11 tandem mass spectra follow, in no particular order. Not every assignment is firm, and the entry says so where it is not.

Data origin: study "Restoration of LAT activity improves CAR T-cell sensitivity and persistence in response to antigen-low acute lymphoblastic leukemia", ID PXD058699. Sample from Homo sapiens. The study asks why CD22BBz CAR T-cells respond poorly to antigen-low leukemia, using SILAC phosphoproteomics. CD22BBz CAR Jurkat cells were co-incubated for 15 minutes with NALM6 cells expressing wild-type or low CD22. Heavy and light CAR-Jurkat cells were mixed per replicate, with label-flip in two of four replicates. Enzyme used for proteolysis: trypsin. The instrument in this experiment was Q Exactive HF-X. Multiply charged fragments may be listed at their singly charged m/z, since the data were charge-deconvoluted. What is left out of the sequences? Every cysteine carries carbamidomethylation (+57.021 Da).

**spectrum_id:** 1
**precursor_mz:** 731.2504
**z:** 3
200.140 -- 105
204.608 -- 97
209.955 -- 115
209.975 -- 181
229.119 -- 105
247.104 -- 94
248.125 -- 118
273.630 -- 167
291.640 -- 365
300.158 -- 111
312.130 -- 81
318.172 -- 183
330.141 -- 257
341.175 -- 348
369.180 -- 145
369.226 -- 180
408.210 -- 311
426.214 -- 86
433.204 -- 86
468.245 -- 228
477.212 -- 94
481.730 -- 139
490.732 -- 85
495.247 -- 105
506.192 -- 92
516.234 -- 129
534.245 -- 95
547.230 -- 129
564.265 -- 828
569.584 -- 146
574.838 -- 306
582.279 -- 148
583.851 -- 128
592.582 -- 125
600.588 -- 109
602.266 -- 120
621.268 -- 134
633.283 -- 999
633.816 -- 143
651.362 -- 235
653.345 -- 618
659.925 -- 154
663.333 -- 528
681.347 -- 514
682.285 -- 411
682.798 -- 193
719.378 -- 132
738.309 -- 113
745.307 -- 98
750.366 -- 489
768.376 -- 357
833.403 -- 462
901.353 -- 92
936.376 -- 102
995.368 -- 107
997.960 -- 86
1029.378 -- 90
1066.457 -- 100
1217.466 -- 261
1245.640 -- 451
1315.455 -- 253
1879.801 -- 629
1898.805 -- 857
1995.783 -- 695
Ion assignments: y_3 +HSS at 330.141; y_4 +F at 477.212; b_4 at 408.210; b_4++ at 204.608; b_5 +S at 495.247; b_5++ at 248.125; b_6 +S at 582.279; b_6++ at 291.640; b_7 +V at 681.347; b_7++ at 341.175; b_8 +S at 768.376; y_3-H2O at 312.130; b_6-H2O at 564.265; b_7-H2O at 663.333; b_8-H2O at 750.366; b_9-H3PO4++ at 426.214; b_10-H3PO4++ at 490.732; b_11-H3PO4++ at 534.245; a_7 at 653.345
Putative IDs:
* RGGHSSVST(+79.97)ESES(+79.97)S(+79.97)SFHSS (0.40)
* RGGHSSVST(+79.97)ESES(+79.97)SS(+79.97)FHSS (0.15)
* RGGHSSVST(+79.97)ES(+79.97)ES(+79.97)SSFHSS (0.10)
* RGGHSSVST(+79.97)ESESS(+79.97)S(+79.97)FHSS (0.10)
The peaks do not settle the modification site.
Measured neutral mass: 2190.729 Da

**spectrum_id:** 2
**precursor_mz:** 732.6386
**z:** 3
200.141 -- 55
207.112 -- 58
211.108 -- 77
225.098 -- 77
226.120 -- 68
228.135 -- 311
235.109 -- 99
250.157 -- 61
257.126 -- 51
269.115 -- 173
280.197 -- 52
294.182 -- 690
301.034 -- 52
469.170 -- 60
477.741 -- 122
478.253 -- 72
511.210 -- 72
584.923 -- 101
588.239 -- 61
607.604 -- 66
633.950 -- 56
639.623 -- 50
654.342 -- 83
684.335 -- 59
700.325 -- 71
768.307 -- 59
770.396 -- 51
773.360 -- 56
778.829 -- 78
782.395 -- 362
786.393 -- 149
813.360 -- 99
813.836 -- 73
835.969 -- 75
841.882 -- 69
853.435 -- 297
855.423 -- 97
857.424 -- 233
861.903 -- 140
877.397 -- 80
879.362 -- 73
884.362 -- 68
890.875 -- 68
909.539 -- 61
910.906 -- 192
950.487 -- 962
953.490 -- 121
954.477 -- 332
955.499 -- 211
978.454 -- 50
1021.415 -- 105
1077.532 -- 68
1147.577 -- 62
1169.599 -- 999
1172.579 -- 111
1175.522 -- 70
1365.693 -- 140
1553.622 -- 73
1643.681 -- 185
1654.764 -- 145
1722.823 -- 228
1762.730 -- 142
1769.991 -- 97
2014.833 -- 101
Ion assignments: y_2 +SY at 269.115; y_7 at 884.362; y_8 +H at 1021.415; y_8++ at 511.210; b_2 +LN at 228.135; b_10 at 1175.522; b_13++ +HDE at 778.829; b_14 +S at 1643.681; b_15++ +H at 890.875; b_17 +FS at 2014.833; y_15-H3PO4++ at 879.362; b_2-NH3 at 211.108; b_10-H3PO4 at 1077.532; b_14-H3PO4++ at 773.360; b_14-NH3++ at 813.836; b_15-H2O at 1762.730; b_15-H3PO4++ at 841.882; a_2 at 200.141
Putative IDs:
* LNLSHS(+79.97)ETNVHDESHFSY (0.40)
* LNLS(+79.97)HSETNVHDESHFSY (0.30)
* LNLSHSET(+79.97)NVHDESHFSY (0.25)
The peaks do not settle the modification site.
Taxon: Homo sapiens | Measured neutral mass: 2194.894 Da

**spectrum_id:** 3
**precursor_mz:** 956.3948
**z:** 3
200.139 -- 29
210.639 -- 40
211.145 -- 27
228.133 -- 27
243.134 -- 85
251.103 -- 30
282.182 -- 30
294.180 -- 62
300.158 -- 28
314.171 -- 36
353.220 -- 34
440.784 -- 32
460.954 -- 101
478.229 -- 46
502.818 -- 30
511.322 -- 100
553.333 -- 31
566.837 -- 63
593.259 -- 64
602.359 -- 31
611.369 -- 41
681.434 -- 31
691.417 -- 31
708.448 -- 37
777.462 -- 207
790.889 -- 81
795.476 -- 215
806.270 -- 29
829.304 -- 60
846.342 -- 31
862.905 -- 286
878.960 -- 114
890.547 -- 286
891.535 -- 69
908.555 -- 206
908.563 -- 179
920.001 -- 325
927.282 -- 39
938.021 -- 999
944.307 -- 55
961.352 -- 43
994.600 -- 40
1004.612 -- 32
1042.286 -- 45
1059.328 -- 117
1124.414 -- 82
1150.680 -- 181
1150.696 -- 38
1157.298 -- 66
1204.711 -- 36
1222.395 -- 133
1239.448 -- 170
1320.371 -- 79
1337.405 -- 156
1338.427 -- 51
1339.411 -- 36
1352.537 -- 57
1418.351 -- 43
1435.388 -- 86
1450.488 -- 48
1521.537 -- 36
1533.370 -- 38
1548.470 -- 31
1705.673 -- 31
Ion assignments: y_2 +FK at 294.180; y_10 at 1418.351; y_11 +D at 1533.370; b_2 +QV at 228.133; b_8 at 795.476; b_9 +L at 908.555; b_10++ +L at 511.322; b_11 +E at 1150.680; b_12++ +A at 611.369; y_4-H3PO4 at 478.229; y_5-H3PO4 at 593.259; y_8-H3PO4 at 1042.286; y_9-H3PO4 at 1157.298; y_10-H3PO4 at 1320.371; y_11-H3PO4 at 1435.388; y_12-H3PO4 at 1548.470; b_7-NH3 at 691.417; b_8-H2O at 777.462; b_9-H2O at 890.547; b_9-NH3 at 891.535; b_10-NH3 at 1004.612; b_11-H2O++ at 566.837; b_12-H2O++ at 602.359; a_2 at 200.139; PLA internal at 282.182; ALD internal at 300.158; LEA internal at 314.171; PLAA internal at 353.220; PLAASL internal at 553.333
Putative IDs:
* QVKPLAASLLEALDYDS(+79.97)S(+79.97)DDS(+79.97)DFK (0.98)
Explained intensity: 38% | Taxon: Homo sapiens | Measured neutral mass: 2866.163 Da

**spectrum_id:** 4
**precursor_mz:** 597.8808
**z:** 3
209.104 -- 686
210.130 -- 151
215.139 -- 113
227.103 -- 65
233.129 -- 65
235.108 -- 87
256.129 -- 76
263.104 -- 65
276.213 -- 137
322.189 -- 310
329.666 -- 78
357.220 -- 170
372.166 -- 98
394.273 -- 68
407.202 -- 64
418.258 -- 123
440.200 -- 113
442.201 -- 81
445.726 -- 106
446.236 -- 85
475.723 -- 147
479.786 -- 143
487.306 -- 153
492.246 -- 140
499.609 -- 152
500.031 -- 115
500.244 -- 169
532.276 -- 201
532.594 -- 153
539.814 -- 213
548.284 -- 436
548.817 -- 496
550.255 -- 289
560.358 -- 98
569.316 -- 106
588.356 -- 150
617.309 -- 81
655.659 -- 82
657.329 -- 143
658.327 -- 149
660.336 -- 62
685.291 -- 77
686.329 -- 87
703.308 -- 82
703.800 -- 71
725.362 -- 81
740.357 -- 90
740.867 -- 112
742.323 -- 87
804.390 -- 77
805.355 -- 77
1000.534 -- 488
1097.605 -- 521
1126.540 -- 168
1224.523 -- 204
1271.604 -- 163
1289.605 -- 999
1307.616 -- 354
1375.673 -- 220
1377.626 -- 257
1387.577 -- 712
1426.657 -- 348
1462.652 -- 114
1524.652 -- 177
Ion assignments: y_2 +FR at 322.189; y_4 +PE at 548.284; b_2 +AH at 209.104; b_3 +Y at 372.166; y_5-H3PO4 at 617.309; b_6-H3PO4 at 725.362
Putative IDs:
* AHYS(+79.97)RQSS(+79.97)S(+79.97)PEFR (0.20)
* AHYSRQS(+79.97)S(+79.97)S(+79.97)PEFR (0.15)
* AHYS(+79.97)RQS(+79.97)SS(+79.97)PEFR (0.15)
The peaks do not settle the modification site.
Measured neutral mass: 1790.621 Da

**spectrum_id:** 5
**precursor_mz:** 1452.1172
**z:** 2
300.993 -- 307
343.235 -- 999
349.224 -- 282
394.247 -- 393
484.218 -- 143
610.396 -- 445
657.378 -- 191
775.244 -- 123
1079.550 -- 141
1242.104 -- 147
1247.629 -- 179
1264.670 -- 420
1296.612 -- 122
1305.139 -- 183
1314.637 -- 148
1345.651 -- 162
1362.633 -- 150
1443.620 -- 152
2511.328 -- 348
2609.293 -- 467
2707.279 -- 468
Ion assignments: y_3 +PVK at 343.235; y_6 +PAV at 610.396; y_12 at 1362.633; b_4 at 394.247; b_10 at 1079.550; y_12-H3PO4 at 1264.670; b_7-H3PO4 at 657.378; precursor-NH3++ at 1443.620
Putative IDs:
* KPPAPPS(+79.97)PVQS(+79.97)QS(+79.97)PSTNWS(+79.97)PAVPVK (0.80)
* KPPAPPS(+79.97)PVQS(+79.97)QS(+79.97)PS(+79.97)TNWSPAVPVK (0.05)
The peaks do not settle the modification site.
Taxon: Homo sapiens | Measured neutral mass: 2902.220 Da

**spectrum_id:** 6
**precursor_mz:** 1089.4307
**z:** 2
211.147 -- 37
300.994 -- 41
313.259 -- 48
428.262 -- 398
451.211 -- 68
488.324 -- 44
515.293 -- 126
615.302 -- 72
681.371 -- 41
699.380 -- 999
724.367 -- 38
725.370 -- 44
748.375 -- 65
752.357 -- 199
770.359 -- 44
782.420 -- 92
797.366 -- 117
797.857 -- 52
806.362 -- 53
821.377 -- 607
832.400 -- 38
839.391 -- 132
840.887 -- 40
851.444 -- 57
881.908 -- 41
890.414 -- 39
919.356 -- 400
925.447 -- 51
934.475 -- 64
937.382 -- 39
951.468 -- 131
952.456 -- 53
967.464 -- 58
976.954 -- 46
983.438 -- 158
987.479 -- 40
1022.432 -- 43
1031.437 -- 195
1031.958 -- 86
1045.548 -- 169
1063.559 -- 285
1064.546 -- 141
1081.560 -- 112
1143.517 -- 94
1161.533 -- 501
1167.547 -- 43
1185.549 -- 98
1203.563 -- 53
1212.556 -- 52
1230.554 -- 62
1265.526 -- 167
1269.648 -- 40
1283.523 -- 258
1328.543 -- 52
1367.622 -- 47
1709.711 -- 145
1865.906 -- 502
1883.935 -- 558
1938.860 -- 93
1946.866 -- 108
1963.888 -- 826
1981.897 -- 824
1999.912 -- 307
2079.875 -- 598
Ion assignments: y_4 at 428.262; y_5 +S at 515.293; y_7 +PS at 699.380; y_11 at 1161.533; y_12 +S(+79.97) at 1328.543; y_15 +PFH at 1709.711; y_7-H2O at 681.371; y_8-H3PO4 at 782.420; y_11-H3PO4 at 1063.559; y_11-H2O at 1143.517; y_12-H3PO4 at 1230.554; y_13-H3PO4 at 1367.622; b_6-H3PO4 at 615.302; b_7-H3PO4 at 752.357; b_8-H3PO4 at 919.356
Putative IDs:
* AMVS(+79.97)PFHS(+79.97)PPST(+79.97)PSSPGVR (0.85)
Explained intensity: 32% | Taxon: Homo sapiens | Measured neutral mass: 2176.847 Da

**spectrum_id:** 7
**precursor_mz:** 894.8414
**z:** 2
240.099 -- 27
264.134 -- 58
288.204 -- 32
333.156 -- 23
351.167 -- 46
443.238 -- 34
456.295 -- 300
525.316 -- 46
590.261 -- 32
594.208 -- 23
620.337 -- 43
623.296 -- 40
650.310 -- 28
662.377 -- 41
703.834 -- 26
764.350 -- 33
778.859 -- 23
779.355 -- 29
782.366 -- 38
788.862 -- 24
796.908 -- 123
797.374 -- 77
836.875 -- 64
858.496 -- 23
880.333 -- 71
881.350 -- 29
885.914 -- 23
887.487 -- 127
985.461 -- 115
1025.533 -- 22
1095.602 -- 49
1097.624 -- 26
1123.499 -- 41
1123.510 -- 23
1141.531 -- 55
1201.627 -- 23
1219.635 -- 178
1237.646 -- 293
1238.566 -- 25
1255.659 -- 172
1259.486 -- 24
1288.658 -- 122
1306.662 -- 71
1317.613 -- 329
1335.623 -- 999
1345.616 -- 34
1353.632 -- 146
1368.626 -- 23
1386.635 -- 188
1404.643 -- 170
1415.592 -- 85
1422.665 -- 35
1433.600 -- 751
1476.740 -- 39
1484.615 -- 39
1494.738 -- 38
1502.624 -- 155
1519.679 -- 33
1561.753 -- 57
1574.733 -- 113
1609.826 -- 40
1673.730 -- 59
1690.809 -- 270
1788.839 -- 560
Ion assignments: y_2 +LR at 288.204; y_4 +PA at 456.295; y_5 +S(+79.97) at 623.296; y_8 +PQH at 985.461; y_12 at 1433.600; y_5-H3PO4 at 525.316; y_6-H3PO4 at 662.377; y_8-H3PO4 at 887.487; y_10-H3PO4 at 1141.531; y_11-H3PO4 at 1238.566; y_12-H3PO4 at 1335.623; y_12-H2O at 1415.592; y_13-H3PO4 at 1502.624
Putative IDs:
* TSS(+79.97)PPSS(+79.97)PQHS(+79.97)PALR (0.35)
* T(+79.97)SSPPSS(+79.97)PQHS(+79.97)PALR (0.35)
* TSS(+79.97)PPS(+79.97)SPQHS(+79.97)PALR (0.10)
* T(+79.97)SSPPS(+79.97)SPQHS(+79.97)PALR (0.10)
The peaks do not settle the modification site.
Taxon: Homo sapiens | Measured neutral mass: 1787.668 Da

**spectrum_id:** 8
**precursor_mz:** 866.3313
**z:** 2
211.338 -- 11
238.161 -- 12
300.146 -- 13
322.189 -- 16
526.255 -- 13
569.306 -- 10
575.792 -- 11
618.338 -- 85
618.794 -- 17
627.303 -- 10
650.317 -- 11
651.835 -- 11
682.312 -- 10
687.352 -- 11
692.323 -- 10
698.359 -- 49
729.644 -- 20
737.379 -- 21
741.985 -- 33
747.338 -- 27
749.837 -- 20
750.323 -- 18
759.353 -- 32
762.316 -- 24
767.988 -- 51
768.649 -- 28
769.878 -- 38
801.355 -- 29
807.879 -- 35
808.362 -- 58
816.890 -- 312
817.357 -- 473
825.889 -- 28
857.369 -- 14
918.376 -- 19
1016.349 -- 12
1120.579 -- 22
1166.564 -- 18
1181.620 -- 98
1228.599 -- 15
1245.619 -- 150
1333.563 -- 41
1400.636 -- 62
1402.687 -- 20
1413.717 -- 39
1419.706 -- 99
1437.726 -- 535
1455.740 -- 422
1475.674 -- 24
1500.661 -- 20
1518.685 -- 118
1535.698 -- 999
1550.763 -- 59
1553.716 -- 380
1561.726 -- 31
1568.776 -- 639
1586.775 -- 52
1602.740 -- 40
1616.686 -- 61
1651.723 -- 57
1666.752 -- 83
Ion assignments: y_2 +FR at 322.189; y_5 +PQA at 618.338; y_6-H3PO4 at 687.352; y_9-H3PO4 at 1166.564; y_10-H3PO4 at 1333.563; b_4-H3PO4 at 526.255; b_7-H3PO4 at 1016.349; precursor-H3PO4++ at 817.357
Putative IDs:
* YHS(+79.97)RS(+79.97)RS(+79.97)PQAFR (0.55)
* Y(+79.97)HSRS(+79.97)RS(+79.97)PQAFR (0.15)
* Y(+79.97)HS(+79.97)RSRS(+79.97)PQAFR (0.10)
The peaks do not settle the modification site.
Taxon: Homo sapiens | Measured neutral mass: 1730.648 Da

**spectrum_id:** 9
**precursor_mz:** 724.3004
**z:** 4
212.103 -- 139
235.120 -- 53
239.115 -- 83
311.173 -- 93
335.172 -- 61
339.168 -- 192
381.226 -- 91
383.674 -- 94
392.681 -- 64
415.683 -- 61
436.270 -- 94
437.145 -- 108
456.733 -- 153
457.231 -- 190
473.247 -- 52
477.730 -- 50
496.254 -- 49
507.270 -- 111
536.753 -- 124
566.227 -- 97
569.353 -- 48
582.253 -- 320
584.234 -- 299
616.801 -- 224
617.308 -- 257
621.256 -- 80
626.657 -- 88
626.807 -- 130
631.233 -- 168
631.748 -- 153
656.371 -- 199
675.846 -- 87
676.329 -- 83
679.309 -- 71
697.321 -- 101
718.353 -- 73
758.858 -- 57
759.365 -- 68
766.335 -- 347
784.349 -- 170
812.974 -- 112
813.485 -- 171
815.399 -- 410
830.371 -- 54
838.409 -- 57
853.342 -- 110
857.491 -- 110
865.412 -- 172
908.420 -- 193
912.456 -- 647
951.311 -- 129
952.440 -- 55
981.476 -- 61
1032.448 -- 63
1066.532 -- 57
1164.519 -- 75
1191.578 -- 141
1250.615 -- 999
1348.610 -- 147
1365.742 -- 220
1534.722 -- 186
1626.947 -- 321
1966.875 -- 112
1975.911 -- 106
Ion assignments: y_3 +PHK at 381.226; y_7 at 830.371; y_7++ at 415.683; y_11++ at 631.748; b_2 +HT at 239.115; b_5 +EDT at 584.234; b_6 +I at 697.321; b_7 +S at 784.349; b_7++ at 392.681; b_9++ +VA at 477.730; y_5-H3PO4 at 507.270; y_11-H3PO4 at 1164.519; b_5-H2O at 566.227; b_6-H2O at 679.309; b_7-H2O at 766.335; b_7-H2O++ at 383.674; b_8-H2O at 865.412; b_15-H3PO4 at 1534.722; b_19-H3PO4 at 1966.875; b_20-H3PO4++ at 1032.448
Putative IDs:
* HTEDTISVASSLHSS(+79.97)PPAS(+79.97)PQGS(+79.97)PHK (0.40)
* HTEDTISVAS(+79.97)SLHSSPPAS(+79.97)PQGS(+79.97)PHK (0.15)
* HTEDTISVASS(+79.97)LHSSPPAS(+79.97)PQGS(+79.97)PHK (0.15)
* HTEDTISVASSLHS(+79.97)SPPAS(+79.97)PQGS(+79.97)PHK (0.15)
The peaks do not settle the modification site.
Taxon: Homo sapiens | Measured neutral mass: 2893.172 Da

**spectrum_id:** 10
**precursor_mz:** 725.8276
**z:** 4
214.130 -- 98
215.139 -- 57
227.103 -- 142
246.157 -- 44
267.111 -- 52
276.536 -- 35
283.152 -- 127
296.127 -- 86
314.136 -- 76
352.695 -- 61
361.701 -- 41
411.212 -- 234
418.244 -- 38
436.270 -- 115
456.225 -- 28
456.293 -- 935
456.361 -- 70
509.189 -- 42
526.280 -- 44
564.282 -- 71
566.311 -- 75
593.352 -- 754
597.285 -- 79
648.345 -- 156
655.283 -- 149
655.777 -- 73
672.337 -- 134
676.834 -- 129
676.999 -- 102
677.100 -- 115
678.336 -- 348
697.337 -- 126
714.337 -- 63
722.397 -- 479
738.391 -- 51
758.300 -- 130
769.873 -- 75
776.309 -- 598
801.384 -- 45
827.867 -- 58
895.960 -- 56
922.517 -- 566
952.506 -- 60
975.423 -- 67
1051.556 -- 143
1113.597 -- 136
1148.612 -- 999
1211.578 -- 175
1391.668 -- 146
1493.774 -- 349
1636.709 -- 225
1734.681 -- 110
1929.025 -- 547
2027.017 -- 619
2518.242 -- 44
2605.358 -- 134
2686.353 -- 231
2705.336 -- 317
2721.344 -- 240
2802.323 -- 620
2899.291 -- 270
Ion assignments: y_2 +AR at 246.157; y_4 +PL at 456.293; y_5 +H at 593.352; y_6 +E at 722.397; y_6++ at 361.701; y_7++ +I at 418.244; y_8 +S at 922.517; y_9 +E at 1051.556; y_9++ at 526.280; y_10 +P at 1148.612; y_11++ +F at 648.345; y_13 +PT at 1493.774; y_17 at 2027.017; b_2 +RG at 214.130; b_4 +S(+79.97)Q at 509.189; y_6-H2O++ at 352.695; y_13-H2O++ at 738.391; y_17-H3PO4 at 1929.025; b_3-H3PO4 at 283.152; b_4-H3PO4 at 411.212; b_7-H3PO4 at 776.309; b_11-H3PO4++ at 655.283; b_14-H2O at 1734.681; b_14-H3PO4++ at 827.867; PE internal at 227.103; EH internal at 267.111; PES-H2O internal at 296.127; PES internal at 314.136
Putative IDs:
* RGS(+79.97)QPST(+79.97)PRLS(+79.97)PTFPESIEHPLAR (0.90)
* RGS(+79.97)QPS(+79.97)TPRLS(+79.97)PTFPESIEHPLAR (0.10)
The peaks do not settle the modification site.
Explained intensity: 62% | Taxon: Homo sapiens | Measured neutral mass: 2899.281 Da

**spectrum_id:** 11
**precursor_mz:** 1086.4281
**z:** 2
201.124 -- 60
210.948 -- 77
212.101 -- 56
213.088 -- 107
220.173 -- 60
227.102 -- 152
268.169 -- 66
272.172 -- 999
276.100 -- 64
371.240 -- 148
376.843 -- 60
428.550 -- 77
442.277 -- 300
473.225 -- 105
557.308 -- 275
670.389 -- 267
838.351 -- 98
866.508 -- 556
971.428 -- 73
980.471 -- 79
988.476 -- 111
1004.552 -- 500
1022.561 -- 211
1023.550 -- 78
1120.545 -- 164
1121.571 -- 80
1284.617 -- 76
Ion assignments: y_2 +PR at 272.172; y_3 +V at 371.240; y_4 +A at 442.277; y_5 +D at 557.308; y_6 +L at 670.389; y_8 +PV at 866.508; y_10 +SS(+79.97) at 1120.545; b_3 +AGM(+15.99) at 276.100; y_10-H3PO4 at 1022.561; b_3-CH4SO at 212.101; SI internal at 201.124
Putative IDs:
* AGM(+15.99)S(+79.97)S(+79.97)NQSISS(+79.97)PVLDAVPR (0.30)
* AGM(+15.99)S(+79.97)SNQS(+79.97)ISS(+79.97)PVLDAVPR (0.25)
* AGM(+15.99)SS(+79.97)NQS(+79.97)ISS(+79.97)PVLDAVPR (0.25)
The peaks do not settle the modification site.
Measured neutral mass: 2170.842 Da